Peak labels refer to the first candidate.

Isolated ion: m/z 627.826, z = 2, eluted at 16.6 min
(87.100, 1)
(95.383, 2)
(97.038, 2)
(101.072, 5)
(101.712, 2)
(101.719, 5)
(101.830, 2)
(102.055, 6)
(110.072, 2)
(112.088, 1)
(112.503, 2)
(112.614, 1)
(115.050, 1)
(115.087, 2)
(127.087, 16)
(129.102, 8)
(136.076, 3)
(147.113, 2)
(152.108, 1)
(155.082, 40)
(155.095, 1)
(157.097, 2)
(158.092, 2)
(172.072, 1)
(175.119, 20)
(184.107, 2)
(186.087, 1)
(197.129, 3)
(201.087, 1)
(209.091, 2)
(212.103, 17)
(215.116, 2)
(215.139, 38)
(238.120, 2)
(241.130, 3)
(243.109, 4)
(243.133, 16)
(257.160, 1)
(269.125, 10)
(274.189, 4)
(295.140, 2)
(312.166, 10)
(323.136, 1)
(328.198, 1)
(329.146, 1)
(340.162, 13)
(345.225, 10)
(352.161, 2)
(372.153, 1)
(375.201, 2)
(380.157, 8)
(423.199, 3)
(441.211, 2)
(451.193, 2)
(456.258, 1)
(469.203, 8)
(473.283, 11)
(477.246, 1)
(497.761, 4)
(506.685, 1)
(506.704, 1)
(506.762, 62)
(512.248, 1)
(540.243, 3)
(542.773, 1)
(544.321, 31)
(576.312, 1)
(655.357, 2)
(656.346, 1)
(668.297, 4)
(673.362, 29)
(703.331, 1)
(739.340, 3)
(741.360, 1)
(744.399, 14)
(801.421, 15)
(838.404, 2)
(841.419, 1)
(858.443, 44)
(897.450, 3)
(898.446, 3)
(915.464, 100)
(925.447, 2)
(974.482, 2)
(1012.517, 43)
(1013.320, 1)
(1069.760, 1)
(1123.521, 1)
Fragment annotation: 175.119 y1+ +R, 274.189 y2+ +V, 345.225 y3+ +A, 473.283 y4+ +Q, 544.321 y5+ +A, 673.362 y6+ +E, 744.399 y7+ +A, 801.421 y8+ +G, 858.443 y9+ +G, 915.464 y10+ +G, 1012.517 y11+ +P, 506.762 y11++, 243.133 b2+ +LE, 158.092 y1-NH3+, 257.160 y2-NH3+, 328.198 y3-NH3+, 456.258 y4-NH3+, 655.357 y6-H2O+, 841.419 y9-NH3+, 897.450 y10-H2O+, 898.446 y10-NH3+, 497.761 y11-H2O++, 215.139 a2+, 115.050 int GG, 127.087 int PG-CO, 155.082 int PG, 172.072 int GGG, 186.087 int GGA, 201.087 int AE, 212.103 int PGG, 243.109 int GGGA, 269.125 int PGGG, 329.146 int EAQ, 340.162 int PGGGA, 469.203 int PGGGAE, 101.072 imm(Q), 102.055 imm(E), 112.088 imm(R-NH3)
Possible sequences:
  LEPGGGAEAQAVR 99%
Chemical formula: C52H87N17O19
Bonds covered: 11 of 12
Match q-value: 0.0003
Protein match: Filamin-C (FLNC, Q14315)
Precursor neutral mass: 1253.637 Da
Stretches of unproven order: L1-E2

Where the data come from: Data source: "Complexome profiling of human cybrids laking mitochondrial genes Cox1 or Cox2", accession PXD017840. The biological material was derived from Homo sapiens. The sample: run type: fraction series; strain: 143B osteosarcoma-derived cybrid; genotype: lacking mitochondrial MT-CO2 (Cox2); extract: blue-native gel slice, in-gel tryptic digest; fraction: 30. The protein sample was treated with trypsin for digestion. MS instrument: Q Exactive | fragmentation: HCD.